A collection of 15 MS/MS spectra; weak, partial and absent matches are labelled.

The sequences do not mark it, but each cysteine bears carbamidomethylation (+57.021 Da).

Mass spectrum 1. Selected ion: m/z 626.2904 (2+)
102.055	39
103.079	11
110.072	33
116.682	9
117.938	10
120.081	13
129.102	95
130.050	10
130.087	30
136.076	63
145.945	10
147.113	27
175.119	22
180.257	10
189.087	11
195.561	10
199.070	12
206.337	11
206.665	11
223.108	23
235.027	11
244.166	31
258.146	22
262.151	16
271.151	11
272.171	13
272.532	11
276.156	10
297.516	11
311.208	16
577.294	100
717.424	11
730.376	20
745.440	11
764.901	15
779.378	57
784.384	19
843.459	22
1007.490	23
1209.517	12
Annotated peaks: -
Likeliest peptide: unidentified

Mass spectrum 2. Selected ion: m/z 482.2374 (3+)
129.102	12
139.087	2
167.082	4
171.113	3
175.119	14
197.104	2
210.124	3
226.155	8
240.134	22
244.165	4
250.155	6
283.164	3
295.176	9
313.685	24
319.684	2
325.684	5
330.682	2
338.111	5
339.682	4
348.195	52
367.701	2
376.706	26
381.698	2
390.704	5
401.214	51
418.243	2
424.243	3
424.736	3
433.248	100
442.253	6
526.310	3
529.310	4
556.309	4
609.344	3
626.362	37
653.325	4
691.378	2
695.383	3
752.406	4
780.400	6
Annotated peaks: -
Likeliest peptide: no confident match

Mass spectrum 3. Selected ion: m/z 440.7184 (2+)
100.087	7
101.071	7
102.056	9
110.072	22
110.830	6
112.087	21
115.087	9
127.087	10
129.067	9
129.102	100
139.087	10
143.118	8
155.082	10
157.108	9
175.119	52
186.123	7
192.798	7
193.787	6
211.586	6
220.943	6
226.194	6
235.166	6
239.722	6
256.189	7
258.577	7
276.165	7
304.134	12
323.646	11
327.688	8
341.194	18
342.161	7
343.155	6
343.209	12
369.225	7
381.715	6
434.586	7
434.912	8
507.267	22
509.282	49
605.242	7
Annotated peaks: -
Likeliest peptide: unassigned

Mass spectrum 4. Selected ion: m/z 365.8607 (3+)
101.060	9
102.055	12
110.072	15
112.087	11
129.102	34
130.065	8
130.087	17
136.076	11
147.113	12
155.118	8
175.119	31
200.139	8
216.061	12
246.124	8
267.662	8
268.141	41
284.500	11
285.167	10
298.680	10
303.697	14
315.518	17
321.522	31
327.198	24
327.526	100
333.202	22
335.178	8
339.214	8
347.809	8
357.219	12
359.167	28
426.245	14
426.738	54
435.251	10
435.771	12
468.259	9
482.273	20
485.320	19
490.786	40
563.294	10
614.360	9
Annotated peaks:
268.141  b2-NH3
129.102  y1-H2O
333.202  p-H3PO4+++
485.320  y4-H3PO4
130.087  y1-NH3
426.245  b7-H3PO4++
147.113  y1
102.055  imm(E)
357.219  y6-H3PO4++
112.087  imm(R-NH3)
285.167  b2
614.360  y5-H3PO4
200.139  y3-NH3++
Likeliest peptide: QRVES[+79.9663]LRK (99%)

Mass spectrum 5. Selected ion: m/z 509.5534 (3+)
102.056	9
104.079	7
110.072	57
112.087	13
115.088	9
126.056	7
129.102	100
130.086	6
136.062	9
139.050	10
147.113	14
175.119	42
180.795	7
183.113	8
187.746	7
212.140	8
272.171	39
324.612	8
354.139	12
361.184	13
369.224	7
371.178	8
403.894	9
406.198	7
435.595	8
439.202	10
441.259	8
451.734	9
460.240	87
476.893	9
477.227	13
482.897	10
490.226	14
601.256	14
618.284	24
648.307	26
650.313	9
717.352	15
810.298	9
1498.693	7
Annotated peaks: -
Likeliest peptide: unidentified

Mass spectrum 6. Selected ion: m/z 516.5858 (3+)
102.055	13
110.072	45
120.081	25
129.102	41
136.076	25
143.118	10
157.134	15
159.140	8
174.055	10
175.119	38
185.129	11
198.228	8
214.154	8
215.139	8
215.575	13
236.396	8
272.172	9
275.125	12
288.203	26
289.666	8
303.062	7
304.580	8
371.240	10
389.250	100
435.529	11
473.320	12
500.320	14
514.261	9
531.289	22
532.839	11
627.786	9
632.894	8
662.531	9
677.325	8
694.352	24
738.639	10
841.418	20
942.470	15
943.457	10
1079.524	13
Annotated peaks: -
Likeliest peptide: none found

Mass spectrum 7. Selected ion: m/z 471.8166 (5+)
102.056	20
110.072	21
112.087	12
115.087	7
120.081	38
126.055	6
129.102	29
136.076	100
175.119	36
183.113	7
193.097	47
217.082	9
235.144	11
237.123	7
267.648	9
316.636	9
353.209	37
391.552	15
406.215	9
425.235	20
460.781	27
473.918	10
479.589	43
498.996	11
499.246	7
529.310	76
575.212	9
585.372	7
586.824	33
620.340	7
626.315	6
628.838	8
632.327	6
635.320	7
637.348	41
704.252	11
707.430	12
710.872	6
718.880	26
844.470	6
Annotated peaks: -
Likeliest peptide: no peptide assigned

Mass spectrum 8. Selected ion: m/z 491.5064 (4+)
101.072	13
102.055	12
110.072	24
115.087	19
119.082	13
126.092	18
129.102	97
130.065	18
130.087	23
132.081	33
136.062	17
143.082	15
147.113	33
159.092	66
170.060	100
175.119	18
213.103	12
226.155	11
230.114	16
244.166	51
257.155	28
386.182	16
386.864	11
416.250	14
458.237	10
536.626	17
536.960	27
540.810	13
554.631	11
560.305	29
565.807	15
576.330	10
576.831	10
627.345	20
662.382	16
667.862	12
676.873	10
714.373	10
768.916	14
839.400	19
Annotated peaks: -
Likeliest peptide: none found

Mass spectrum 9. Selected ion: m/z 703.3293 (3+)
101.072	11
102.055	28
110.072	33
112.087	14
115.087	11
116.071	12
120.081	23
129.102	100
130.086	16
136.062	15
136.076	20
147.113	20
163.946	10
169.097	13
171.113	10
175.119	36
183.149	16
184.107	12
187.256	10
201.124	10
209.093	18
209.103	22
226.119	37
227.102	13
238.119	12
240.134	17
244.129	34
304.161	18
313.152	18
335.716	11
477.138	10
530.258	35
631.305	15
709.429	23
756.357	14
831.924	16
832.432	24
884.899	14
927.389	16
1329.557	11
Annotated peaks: -
Likeliest peptide: no peptide assigned

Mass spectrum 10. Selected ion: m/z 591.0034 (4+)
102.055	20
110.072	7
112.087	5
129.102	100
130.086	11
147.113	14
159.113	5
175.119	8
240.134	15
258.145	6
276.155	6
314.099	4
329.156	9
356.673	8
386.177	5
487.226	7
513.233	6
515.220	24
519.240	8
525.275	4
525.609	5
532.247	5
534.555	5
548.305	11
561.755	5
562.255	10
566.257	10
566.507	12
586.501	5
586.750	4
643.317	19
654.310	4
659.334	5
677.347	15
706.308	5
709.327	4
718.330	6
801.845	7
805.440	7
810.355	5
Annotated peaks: -
Likeliest peptide: none found

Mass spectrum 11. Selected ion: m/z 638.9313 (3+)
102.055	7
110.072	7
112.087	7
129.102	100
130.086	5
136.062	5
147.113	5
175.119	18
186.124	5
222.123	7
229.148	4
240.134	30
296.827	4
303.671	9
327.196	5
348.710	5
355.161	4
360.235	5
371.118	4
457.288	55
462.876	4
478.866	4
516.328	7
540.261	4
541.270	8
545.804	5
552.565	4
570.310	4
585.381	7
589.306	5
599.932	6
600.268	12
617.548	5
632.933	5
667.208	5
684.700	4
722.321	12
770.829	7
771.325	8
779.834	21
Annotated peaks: -
Likeliest peptide: no peptide assigned

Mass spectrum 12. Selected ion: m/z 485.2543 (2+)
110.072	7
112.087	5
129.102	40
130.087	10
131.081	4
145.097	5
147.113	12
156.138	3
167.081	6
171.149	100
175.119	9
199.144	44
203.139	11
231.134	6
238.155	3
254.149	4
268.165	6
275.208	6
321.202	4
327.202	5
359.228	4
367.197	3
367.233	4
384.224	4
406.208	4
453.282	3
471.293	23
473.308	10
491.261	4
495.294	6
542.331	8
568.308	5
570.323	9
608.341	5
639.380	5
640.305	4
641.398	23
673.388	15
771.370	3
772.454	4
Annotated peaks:
171.149  a2
199.144  b2
129.102  y1-H2O
673.388  y6-H3PO4
147.113  y1
130.087  y1-NH3
268.165  b3-H3PO4
772.454  y7-H3PO4
771.370  y6
Likeliest peptide: VVS[+79.9663]ISKEK (60%) / VVSIS[+79.9663]KEK (40%)

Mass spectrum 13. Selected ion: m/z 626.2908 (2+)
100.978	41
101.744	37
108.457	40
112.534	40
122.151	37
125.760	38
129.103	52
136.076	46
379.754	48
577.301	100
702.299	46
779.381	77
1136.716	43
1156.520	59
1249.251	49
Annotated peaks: -
Likeliest peptide: not identified

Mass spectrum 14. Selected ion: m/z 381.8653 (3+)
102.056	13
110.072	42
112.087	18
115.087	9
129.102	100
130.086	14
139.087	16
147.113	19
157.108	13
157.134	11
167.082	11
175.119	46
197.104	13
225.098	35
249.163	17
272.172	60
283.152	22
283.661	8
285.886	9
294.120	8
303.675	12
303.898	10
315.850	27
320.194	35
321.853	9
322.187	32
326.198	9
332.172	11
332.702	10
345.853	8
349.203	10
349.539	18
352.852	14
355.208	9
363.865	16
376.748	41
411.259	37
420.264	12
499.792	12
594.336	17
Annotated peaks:
272.172  y2
175.119  y1
110.072  imm(H)
376.748  y6++
411.259  y3-NH3
225.098  b2
112.087  imm(R-NH3)
352.852  y8+++
197.104  a2
157.108  y1-H2O
349.203  p-H3PO4+++
294.120  b3-H3PO4
Likeliest peptide: SHS[+79.9663]PVKRPR (95%)

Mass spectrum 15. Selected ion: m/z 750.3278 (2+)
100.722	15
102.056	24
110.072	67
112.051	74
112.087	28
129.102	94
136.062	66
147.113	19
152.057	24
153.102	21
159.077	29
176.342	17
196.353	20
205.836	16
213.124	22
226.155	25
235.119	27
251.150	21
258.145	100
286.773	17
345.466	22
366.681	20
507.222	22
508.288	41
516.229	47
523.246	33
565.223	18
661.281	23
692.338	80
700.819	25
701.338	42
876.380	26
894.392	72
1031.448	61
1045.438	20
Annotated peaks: -
Likeliest peptide: unassigned

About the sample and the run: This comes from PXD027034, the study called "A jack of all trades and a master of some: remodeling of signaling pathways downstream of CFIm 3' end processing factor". Organism: Homo sapiens. Acquisition instrument: Q Exactive HF.